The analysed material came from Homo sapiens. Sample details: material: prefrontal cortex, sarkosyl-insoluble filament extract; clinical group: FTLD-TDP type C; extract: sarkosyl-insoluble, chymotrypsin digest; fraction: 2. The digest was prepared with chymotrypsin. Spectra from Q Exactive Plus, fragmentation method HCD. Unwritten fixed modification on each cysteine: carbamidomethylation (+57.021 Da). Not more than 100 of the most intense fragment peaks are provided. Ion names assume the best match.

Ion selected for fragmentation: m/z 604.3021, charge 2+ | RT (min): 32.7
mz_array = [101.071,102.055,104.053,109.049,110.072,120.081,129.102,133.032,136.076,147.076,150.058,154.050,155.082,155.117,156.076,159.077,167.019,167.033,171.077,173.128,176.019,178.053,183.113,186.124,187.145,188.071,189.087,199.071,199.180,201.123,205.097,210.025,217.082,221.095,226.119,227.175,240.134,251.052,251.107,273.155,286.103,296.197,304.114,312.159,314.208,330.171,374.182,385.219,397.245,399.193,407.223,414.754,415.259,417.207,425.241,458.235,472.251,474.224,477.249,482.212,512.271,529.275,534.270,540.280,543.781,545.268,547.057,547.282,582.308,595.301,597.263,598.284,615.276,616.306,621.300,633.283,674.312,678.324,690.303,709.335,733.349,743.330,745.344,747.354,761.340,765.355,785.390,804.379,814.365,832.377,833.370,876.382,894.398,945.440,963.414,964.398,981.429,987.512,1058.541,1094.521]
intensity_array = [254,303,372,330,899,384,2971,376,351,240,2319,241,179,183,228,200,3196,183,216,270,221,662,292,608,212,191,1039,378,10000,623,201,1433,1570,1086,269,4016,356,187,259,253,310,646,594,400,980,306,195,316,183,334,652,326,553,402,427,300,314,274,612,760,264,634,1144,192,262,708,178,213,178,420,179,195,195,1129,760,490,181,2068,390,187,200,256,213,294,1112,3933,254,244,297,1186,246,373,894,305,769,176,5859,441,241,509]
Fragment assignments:
| m/z | ion |
|---|---|
| 150.058 | y1 |
| 221.095 | y2 |
| 477.249 | y5 |
| 534.270 | y6 |
| 621.300 | y7 |
| 678.324 | y8 |
| 765.355 | y9 |
| 894.398 | y10 |
| 981.429 | y11 |
| 1094.521 | y12 |
| 227.175 | b2 |
| 314.208 | b3 |
| 987.512 | b11 |
| 1058.541 | b12 |
| 876.382 | y10-H2O |
| 963.414 | y11-H2O |
| 964.398 | y11-NH3 |
| 482.212 | y11-H2O++ |
| 296.197 | b3-H2O |
| 425.241 | b4-H2O |
| 512.271 | b5-H2O |
| 199.180 | a2 |
| 595.301 | precursor-H2O++ |
| 173.128 | internal LS-CO |
| 183.113 | internal LS-H2O |
| 186.124 | internal GK |
| 189.087 | internal SE-CO |
| 199.071 | internal SE-H2O |
| 201.123 | internal LS |
| 217.082 | internal SE |
| 273.155 | internal SGK |
| 286.103 | internal SES-H2O |
| 304.114 | internal SES |
| 102.055 | imm. E |
| 104.053 | imm. M |
Ranking:
* LLSESGSGKGAAM, confident
Chemical formula: C49H86N14O19S
Theoretical neutral mass: 1206.5914 Da
Precursor error: -1.5 ppm
Share of listed intensity explained: 61%
Cleavages seen: 10 of 12
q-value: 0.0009
Source protein: Hexokinase-1 (HK1, P19367)
Position in protein: 443-455
Taxon: Homo sapiens
Order not fixed by the main ion series: K9-A11